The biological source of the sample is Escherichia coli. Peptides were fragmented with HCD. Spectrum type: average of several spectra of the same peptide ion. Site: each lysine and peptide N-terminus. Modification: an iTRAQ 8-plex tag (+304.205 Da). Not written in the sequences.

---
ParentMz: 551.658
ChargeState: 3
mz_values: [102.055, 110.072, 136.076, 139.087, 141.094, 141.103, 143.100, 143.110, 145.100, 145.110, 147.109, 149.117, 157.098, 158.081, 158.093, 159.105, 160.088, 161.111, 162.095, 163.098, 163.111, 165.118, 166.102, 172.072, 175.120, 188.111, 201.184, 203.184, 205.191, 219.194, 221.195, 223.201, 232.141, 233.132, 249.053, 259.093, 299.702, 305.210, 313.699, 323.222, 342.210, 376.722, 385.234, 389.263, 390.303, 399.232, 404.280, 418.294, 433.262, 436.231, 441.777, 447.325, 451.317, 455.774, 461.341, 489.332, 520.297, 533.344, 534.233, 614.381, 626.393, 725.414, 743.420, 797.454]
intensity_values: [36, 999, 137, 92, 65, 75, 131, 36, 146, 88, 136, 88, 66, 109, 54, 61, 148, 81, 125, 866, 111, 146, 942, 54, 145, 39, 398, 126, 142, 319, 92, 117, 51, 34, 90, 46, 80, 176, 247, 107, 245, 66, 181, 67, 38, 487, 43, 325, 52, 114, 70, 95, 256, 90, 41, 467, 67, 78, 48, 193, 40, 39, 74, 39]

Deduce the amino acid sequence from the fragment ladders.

Precursor m/z = 551.658, charge = 3+, neutral mass = 1651.952 Da.

With water plus a proton (19.018) as the starting point, the y ladder from the C-terminus reads:
y1 451.317: +432.299 = K(+304.21)
y2 614.381: +163.064 = Y
y3 743.420: +129.039 = E
How far from the last y ion to MH+? 909.54 = an unread stretch

Starting from a proton (1.007), the b series reads from the N-terminus:
b1 418.294: +417.287 = L/I with the terminal +304.21
b2 489.332: +71.038 = A
b3 626.393: +137.061 = H
b5 797.454: +171.061 = a gap (could be G + N, in either order)

From b 797.454, y 743.420 and the neutral mass: 113.09 = L/I

Together the steps give LAH<171.061>LEYK, with each open stretch written as its mass. L is written for L/I.

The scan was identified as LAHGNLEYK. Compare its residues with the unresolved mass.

The gap of 171.061 is GN, calculated 171.064.
Whole peptide: calculated 1651.951 Da, measured 1651.952.

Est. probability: 0.99
Explained peaks: 451.317 y1 +K | 614.381 y2 +Y | 743.420 y3 +E | 418.294 b1 +L | 489.332 b2 +A | 626.393 b3 +H | 313.699 b3^2+ | 342.210 b4^2+ +G | 797.454 b5 +N | 399.232 b5^2+ | 455.774 b6^2+ +L | 520.297 b7^2+ +E | 725.414 y3-H2O | 390.303 a1 | 461.341 a2 | 102.055 E immonium | 110.072 H immonium | 136.076 Y immonium | 305.210 intact tag